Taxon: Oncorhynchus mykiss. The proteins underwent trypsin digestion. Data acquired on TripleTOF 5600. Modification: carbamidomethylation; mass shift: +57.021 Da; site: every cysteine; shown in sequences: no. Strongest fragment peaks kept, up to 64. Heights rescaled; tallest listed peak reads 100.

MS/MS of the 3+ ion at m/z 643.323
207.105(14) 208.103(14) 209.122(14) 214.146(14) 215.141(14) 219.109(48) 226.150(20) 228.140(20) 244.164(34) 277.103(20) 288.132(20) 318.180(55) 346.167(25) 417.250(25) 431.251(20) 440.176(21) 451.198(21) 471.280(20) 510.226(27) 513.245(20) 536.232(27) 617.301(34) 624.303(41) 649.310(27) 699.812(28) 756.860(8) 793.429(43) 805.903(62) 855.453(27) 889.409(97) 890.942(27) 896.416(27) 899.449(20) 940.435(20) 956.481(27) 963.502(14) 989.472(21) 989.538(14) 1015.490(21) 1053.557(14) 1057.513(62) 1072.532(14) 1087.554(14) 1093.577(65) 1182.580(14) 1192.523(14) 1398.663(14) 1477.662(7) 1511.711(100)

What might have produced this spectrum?
1. FAVVITDGHVTGNPCGGVK: 0.90

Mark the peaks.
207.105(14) [n/a] 208.103(14) [n/a] 209.122(14) [n/a] 214.146(14) [n/a] 215.141(14) [n/a] 219.109(48) [b2] 226.150(20) [n/a] 228.140(20) [n/a] 244.164(34) [n/a] 277.103(20) [n/a] 288.132(20) [n/a] 318.180(55) [b3] 346.167(25) [n/a] 417.250(25) [b4] 431.251(20) [n/a] 440.176(21) [n/a] 451.198(21) [n/a] 471.280(20) [n/a] 510.226(27) [n/a] 513.245(20) [n/a] 536.232(27) [n/a] 617.301(34) [y6] 624.303(41) [n/a] 649.310(27) [y13++] 699.812(28) [y14++] 756.860(8) [n/a] 793.429(43) [n/a] 805.903(62) [y16++] 855.453(27) [n/a] 889.409(97) [y9] 890.942(27) [y18++] 896.416(27) [n/a] 899.449(20) [n/a] 940.435(20) [n/a] 956.481(27) [n/a] 963.502(14) [n/a] 989.472(21) [n/a] 989.538(14) [n/a] 1015.490(21) [n/a] 1053.557(14) [n/a] 1057.513(62) [n/a] 1072.532(14) [n/a] 1087.554(14) [n/a] 1093.577(65) [n/a] 1182.580(14) [y12] 1192.523(14) [n/a] 1398.663(14) [y14] 1477.662(7) [n/a] 1511.711(100) [y15]